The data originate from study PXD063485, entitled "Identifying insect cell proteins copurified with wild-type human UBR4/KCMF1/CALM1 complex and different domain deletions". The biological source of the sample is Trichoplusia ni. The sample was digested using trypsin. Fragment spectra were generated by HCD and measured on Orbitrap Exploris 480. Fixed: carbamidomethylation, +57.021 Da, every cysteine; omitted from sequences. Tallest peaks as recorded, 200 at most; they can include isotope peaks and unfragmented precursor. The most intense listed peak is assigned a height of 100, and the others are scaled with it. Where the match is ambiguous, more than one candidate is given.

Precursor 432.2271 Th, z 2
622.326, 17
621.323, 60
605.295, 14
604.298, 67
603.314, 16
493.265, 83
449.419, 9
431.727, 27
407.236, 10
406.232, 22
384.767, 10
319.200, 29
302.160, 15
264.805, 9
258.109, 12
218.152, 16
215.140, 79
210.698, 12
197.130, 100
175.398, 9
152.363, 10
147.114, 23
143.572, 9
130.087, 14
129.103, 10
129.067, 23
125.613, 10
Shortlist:
#1 EIQSSTAK (high)
Formula: C35H62N10O15; Theoretical neutral mass: 862.4396 Da; Precursor error: +0.0 ppm; Bond coverage: 6 of 7; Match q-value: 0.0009; Protein match: von Willebrand factor A domain-containing protein 8 (LOC113501696, A0A7E5WDE9); Protein positions: 137-144; Taxon: Trichoplusia ni; Observed mass: 862.440 Da; Residues whose order the peaks leave open: E1-I2
Interpreted peaks: 129.103 -> y(1)-H2O | 130.087 -> y(1)-NH3 | 147.114 -> y(1) | 215.140 -> a(2) | 218.152 -> y(2) | 302.160 -> y(6)-H2O^2+ | 319.200 -> y(3) | 406.232 -> y(4) | 407.236 -> y(4) 13C | 493.265 -> y(5) | 603.314 -> y(6)-H2O | 604.298 -> y(6)-NH3 | 621.323 -> y(6) | 622.326 -> y(6) 13C